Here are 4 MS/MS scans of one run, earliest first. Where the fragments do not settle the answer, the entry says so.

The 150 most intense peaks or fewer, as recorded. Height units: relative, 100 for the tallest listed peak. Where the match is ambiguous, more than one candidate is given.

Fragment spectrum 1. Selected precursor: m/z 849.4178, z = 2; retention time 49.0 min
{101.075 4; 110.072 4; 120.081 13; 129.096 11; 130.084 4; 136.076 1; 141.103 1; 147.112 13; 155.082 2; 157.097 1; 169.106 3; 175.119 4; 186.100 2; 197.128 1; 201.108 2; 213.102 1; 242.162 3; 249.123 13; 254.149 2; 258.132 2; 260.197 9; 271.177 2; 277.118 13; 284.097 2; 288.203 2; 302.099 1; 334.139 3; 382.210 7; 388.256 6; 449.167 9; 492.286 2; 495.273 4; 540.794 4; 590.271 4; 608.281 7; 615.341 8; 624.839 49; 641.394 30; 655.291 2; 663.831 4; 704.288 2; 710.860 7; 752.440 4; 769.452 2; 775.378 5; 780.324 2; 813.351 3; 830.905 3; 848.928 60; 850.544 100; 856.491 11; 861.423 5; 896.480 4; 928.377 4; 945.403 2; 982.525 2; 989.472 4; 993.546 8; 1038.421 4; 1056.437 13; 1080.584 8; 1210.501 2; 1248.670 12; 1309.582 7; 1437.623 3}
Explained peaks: 147.11 -> y1; 260.20 -> y2; 388.26 -> y3; 641.39 -> y6; 769.45 -> y7; 856.49 -> y8; 993.55 -> y9; 1080.58 -> y10; 540.79 -> y10++; 1248.67 -> y12; 624.84 -> y12++; 710.86 -> y14++; 775.38 -> y15++; 277.12 -> b2; 334.14 -> b3; 449.17 -> b4; 704.29 -> b7; 928.38 -> b9; 1056.44 -> b10; 1210.50 -> b12; 1309.58 -> b13; 655.29 -> b13++; 1437.62 -> b14; 130.08 -> y1-NH3; 752.44 -> y7-NH3; 1038.42 -> b10-H2O; 249.12 -> a2; 155.08 -> PG internal; 157.10 -> GV internal; 254.15 -> PGV internal; 302.10 -> EGD internal; 382.21 -> QPGV internal; 608.28 -> PASHSQ internal; 110.07 -> imm(H); 120.08 -> imm(F)
Peptide: FEGDPASHSQPGVQLK with an M+1 precursor
Assignment confidence: very high
Molecular formula: C74H113N21O25; Calculated mass: 1695.8216 Da; Cleavages seen: 13 of 15; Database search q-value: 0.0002; Neutral mass: 1696.821 Da (M+1 peak)

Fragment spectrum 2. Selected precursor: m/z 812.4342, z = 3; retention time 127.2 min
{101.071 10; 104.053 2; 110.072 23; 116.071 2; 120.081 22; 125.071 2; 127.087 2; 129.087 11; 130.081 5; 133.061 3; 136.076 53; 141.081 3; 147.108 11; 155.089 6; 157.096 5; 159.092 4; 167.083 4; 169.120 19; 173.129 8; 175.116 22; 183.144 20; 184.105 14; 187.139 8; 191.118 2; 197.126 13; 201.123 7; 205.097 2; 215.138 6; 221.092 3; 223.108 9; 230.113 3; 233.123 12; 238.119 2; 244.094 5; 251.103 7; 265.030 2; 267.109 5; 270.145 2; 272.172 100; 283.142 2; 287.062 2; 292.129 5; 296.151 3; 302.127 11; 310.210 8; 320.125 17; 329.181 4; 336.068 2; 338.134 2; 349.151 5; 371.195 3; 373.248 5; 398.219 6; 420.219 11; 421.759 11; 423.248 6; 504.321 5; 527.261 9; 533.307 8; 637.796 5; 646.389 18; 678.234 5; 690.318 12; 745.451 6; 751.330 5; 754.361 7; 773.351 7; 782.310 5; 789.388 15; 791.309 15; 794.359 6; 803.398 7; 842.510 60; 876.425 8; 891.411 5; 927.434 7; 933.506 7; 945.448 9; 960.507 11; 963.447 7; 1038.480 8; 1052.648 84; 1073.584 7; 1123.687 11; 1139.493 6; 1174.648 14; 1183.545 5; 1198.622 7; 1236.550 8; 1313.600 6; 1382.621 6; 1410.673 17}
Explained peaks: 175.12 -> y1; 420.22 -> y4; 533.31 -> y5; 646.39 -> y6; 745.45 -> y7; 842.51 -> y8; 421.76 -> y8++; 1052.65 -> y10; 1123.69 -> y11; 398.22 -> b3; 527.26 -> b4; 690.32 -> b5; 789.39 -> b6; 876.43 -> b7; 963.45 -> b8; 1183.55 -> b10; 1382.62 -> b12; 945.45 -> b8-H2O; 197.13 -> PV internal; 221.09 -> YG internal; 223.11 -> SY-CO internal; 251.10 -> SY internal; 267.11 -> HE internal; 310.21 -> LPV internal; 320.13 -> SSY-H2O internal; 338.13 -> SSY internal; 349.15 -> YGQ internal; 101.07 -> imm(Q); 110.07 -> imm(H); 120.08 -> imm(F); 136.08 -> imm(Y)
Peptide: FLHEYVSSYGQAPLPVLLGSTR with an M+1 precursor
Assignment confidence: very high
Molecular formula: C113H172N28O32; Calculated mass: 2433.2692 Da; Cleavages seen: 15 of 21; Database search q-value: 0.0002; Neutral mass: 2434.281 Da (M+1 peak)

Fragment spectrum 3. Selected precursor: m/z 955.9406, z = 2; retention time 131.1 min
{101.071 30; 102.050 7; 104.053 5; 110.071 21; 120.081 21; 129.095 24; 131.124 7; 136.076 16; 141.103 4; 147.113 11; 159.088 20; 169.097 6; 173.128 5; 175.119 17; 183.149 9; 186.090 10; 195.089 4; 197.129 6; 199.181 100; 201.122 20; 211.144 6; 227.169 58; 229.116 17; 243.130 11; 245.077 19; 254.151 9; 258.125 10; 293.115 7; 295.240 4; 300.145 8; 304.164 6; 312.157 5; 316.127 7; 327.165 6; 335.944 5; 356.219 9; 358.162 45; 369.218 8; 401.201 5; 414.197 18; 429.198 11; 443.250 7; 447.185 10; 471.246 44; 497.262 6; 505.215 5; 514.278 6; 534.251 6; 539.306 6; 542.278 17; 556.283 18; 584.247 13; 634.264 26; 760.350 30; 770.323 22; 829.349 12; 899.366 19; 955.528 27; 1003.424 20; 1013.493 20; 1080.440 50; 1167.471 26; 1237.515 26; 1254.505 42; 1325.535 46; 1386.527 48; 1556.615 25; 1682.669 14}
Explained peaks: 147.11 -> y1; 1080.44 -> y9; 1325.54 -> y11; 243.13 -> b2; 358.16 -> b3; 471.25 -> b4; 443.25 -> a4; 104.05 -> imm(M)
Peptide: LEDLIMNNENANKNC[+45.9877]K with an M+2 precursor
Assignment confidence: low
Neutral mass: 1909.867 Da (M+2 peak)

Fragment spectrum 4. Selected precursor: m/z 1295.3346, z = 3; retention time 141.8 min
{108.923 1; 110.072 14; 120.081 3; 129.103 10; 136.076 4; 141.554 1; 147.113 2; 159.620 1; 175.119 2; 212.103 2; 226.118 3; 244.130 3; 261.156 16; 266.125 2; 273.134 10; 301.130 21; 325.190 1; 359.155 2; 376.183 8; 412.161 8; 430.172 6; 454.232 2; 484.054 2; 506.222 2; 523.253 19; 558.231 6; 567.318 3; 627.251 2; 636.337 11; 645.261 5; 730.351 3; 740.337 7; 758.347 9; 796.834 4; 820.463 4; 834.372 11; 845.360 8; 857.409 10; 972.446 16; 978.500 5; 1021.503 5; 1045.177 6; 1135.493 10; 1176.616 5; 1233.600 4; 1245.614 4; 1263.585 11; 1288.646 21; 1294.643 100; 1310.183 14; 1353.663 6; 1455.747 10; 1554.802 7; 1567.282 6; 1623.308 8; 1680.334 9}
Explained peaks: 147.11 -> y1; 261.16 -> y2; 376.18 -> y3; 523.25 -> y4; 636.34 -> y5; 820.46 -> y7; 1176.62 -> y10; 1554.80 -> y13; 1310.18 -> y22++; 1455.75 -> y24++; 301.13 -> b2; 430.17 -> b3; 558.23 -> b4; 645.26 -> b5; 758.35 -> b6; 857.41 -> b7; 972.45 -> b8; 1135.49 -> b9; 1263.59 -> b10; 1353.66 -> b22++; 1567.28 -> b26++; 1680.33 -> b28++; 129.10 -> y1-H2O; 244.13 -> y2-NH3; 359.16 -> y3-NH3; 506.22 -> y4-NH3; 412.16 -> b3-H2O; 627.25 -> b5-H2O; 740.34 -> b6-H2O; 1245.61 -> b10-H2O; 273.13 -> a2; 730.35 -> a6; 1288.65 -> p-H2O+++; 212.10 -> PN internal; 266.13 -> QH internal; 325.19 -> PNL internal; 454.23 -> PNLE internal; 567.32 -> PNLEL internal; 110.07 -> imm(H); 120.08 -> imm(F); 136.08 -> imm(Y)
Peptide: HYEQSIVDYKPNLELLEQQHQLVQEALIFDNK with an M+2 precursor
Assignment confidence: very high
Molecular formula: C175H269N45O55; Calculated mass: 3880.9636 Da; Cleavages seen: 18 of 31; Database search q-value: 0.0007; Source protein: Actinin, alpha 4 (ACTN4, A0A8V0Y5A6); Residues: 685-716; Neutral mass: 3882.982 Da (M+2 peak)

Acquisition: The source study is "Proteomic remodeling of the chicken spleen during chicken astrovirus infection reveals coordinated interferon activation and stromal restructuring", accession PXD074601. Species of origin: Gallus gallus. Sample conditions: strain: specific-pathogen-free White Leghorn; material: spleen; time: 4 days post-infection. Cleaved with trypsin. Acquisition was done on Q Exactive.